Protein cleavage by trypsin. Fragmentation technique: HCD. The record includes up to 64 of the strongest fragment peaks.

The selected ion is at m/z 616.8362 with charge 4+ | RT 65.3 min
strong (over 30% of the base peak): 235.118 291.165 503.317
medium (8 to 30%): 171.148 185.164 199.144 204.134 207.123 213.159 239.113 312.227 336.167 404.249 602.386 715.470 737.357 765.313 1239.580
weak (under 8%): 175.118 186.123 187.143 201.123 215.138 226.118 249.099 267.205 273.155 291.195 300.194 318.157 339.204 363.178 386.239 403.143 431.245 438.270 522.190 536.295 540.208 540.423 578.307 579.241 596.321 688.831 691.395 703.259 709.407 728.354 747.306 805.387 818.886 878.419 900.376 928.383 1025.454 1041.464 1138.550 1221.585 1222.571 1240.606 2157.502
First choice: PHTIFLPQHTDADYILVVLSGK [very strong, 99%]
Calculated mass: 2463.3162 Da
Precursor error: -0.2 ppm
Matched intensity: 80%
Backbone bonds with an ion: 12 of 21
Residues whose order the peaks leave open: P1-H2, I4-F5, P7-D13, G21-K22
Fragment assignments:
171.148 → internal VV-CO
185.164 → internal LV-CO
186.123 → y2-H2O+
187.143 → internal TI-CO
199.144 → internal VV
201.123 → internal LS
204.134 → y2+
207.123 → a2+
213.159 → internal LV
215.138 → internal TI
226.118 → internal PQ
235.118 → b2+
239.113 → internal HT
273.155 → y3-H2O+
291.165 → y3+
300.194 → internal VLS
312.227 → internal LVV
318.157 → b3-H2O+
336.167 → b3+
339.204 → internal LPQ
363.178 → internal PQH
386.239 → y4-H2O+
403.143 → internal TDAD
404.249 → y4+
503.317 → y5+
578.307 → b5-H2O+
596.321 → b5+
602.386 → y6+
691.395 → b6-H2O+
709.407 → b6+
715.470 → y7+
728.354 → b13-H2O++
737.357 → b13++
818.886 → b14++